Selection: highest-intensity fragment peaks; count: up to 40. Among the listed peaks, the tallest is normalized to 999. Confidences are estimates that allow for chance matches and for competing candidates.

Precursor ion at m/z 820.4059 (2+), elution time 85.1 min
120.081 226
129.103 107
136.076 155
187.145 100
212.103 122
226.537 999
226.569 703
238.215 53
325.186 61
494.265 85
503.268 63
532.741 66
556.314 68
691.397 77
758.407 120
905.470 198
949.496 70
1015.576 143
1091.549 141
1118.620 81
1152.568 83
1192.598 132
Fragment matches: 758.407 y7, 905.470 y8, 1091.549 y9, 1192.598 y10, 120.081 F immonium
Putative peptide: AAFSATWFAMNPAVR
Confidence: 0.90
Chemical formula: C76H110N20O19S; Calculated monoisotopic mass: 1638.7977 Da; Mass error: -0.3 ppm; Share of listed intensity explained: 21%; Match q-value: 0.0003; From protein: Aldehyde dehydrogenase (FOMPIDRAFT_1055749, S8F429); Neutral mass: 1638.797 Da

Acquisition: The sample was prepared from Fomitopsis pinicola. The proteins had been digested by trypsin. Mass spectrometer: Orbitrap Exploris 480.